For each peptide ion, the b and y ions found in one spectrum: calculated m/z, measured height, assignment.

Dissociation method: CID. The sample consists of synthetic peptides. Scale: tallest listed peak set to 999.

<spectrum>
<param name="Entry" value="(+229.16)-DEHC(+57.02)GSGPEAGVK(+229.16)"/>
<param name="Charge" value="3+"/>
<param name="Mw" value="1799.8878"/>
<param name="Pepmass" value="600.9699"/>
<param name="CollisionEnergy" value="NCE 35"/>
<peak_mz>345.1971 376.2757 386.1683 414.6790 415.2527 443.7634 458.1950 474.2397 475.3441 486.7058 487.2794 515.7902 532.3656 535.2322 603.4027 611.2986 635.2720 663.7827 713.3170 728.8563 732.4453 771.3293 828.3508 829.4981 886.5195 915.3828 972.4042 973.5516 1030.5730</peak_mz>
<relInt>166 999 83 83 250 125 208 125 208 208 208 83 958 125 42 250 958 500 375 125 83 83 83 250 125 83 166 125 42</relInt>
<ion>"b1" "y1" "b4(2+)" "b5(2+)" "y6(2+)" "y7(2+)" "b6(2+)" "b2" "y2" "b7(2+)" "y8(2+)" "y9(2+)" "y3" "b8(2+)" "y4" "b3" "b10(2+)" "b11(2+)" "b12(2+)" "y12(2+)" "y5" "b4" "b5" "y6" "y7" "b6" "b7" "y8" "y9"</ion>
</spectrum>

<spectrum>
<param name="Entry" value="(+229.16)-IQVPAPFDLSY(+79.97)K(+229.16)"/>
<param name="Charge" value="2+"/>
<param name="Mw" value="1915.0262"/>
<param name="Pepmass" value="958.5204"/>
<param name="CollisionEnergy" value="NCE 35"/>
<peak_mz>343.2543 376.2757 471.3128 541.2621 570.3813 589.7885 619.3054 667.4340 673.8334 706.3374 723.3676 738.4711 787.3969 819.4215 835.5239 934.4484 982.5923 1081.5168 1097.6193 1178.5696 1210.7034 1249.6067 1297.7354 1346.6595 1445.7279 1540.7650</peak_mz>
<relInt>190 150 629 20 679 50 70 40 50 150 20 290 20 609 20 569 60 80 440 420 70 180 30 999 120 40</relInt>
<ion>"b1" "y1" "b2" "y6(2+)" "b3" "y7(2+)" "y2" "b4" "y9(2+)" "y3" "y10(2+)" "b5" "y11(2+)" "y4" "b6" "y5" "b7" "y6" "b8" "y7" "b9" "y8" "b10" "y9" "y10" "b11"</ion>
</spectrum>

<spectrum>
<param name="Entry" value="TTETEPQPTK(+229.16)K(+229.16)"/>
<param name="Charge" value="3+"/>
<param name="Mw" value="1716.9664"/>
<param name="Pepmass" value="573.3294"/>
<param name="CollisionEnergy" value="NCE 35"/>
<peak_mz>203.1026 332.1452 367.2704 376.2757 417.7943 433.1929 466.3207 530.3500 562.2355 578.8763 643.3976 659.2883 671.8562 693.9215 733.5336 758.4427 787.3469 834.5813 884.3996 931.6341</peak_mz>
<relInt>40 70 30 160 10 70 999 100 859 450 300 30 60 619 40 470 120 10 20 210</relInt>
<ion>"b2" "b3" "y2(2+)" "y1" "y3(2+)" "b4" "y4(2+)" "y5(2+)" "b5" "y6(2+)" "y7(2+)" "b6" "b10(2+)" "y8(2+)" "y2" "y9(2+)" "b7" "y3" "b8" "y4"</ion>
</spectrum>

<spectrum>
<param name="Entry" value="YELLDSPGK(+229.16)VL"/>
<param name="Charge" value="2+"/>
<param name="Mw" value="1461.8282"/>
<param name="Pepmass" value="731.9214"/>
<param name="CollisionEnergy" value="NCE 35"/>
<peak_mz>293.1132 371.7549 406.1973 415.2709 472.7843 519.2813 529.3264 585.8684 588.4282 616.8398 634.3083 645.4497 650.3897 666.3741 721.3403 742.5024 818.3931 829.5345 944.5614 1057.6455 1170.7295</peak_mz>
<relInt>70 20 140 20 40 80 30 260 40 420 180 60 40 999 130 490 20 250 260 70 30</relInt>
<ion>"b2" "y5(2+)" "b3" "y6(2+)" "y7(2+)" "b4" "y8(2+)" "y9(2+)" "y3" "b9(2+)" "b5" "y4" "y10(2+)" "b10(2+)" "b6" "y5" "b7" "y6" "y7" "y8" "y9"</ion>
</spectrum>

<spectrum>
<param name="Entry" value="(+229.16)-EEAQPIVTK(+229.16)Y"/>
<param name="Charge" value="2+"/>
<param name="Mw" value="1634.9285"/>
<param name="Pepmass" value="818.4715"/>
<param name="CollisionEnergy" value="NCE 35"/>
<peak_mz>359.2128 488.2554 539.3391 559.2925 639.3688 640.3867 687.3511 727.9346 739.4551 784.4039 852.5392 897.4879 949.5920 996.5563 1077.6505 1097.6040 1148.6876 1277.7302</peak_mz>
<relInt>100 330 120 230 50 230 779 200 230 50 50 130 999 190 70 70 140 40</relInt>
<ion>"b1" "b2" "y2" "b3" "y9(2+)" "y3" "b4" "b9(2+)" "y4" "b5" "y5" "b6" "y6" "b7" "y7" "b8" "y8" "y9"</ion>
</spectrum>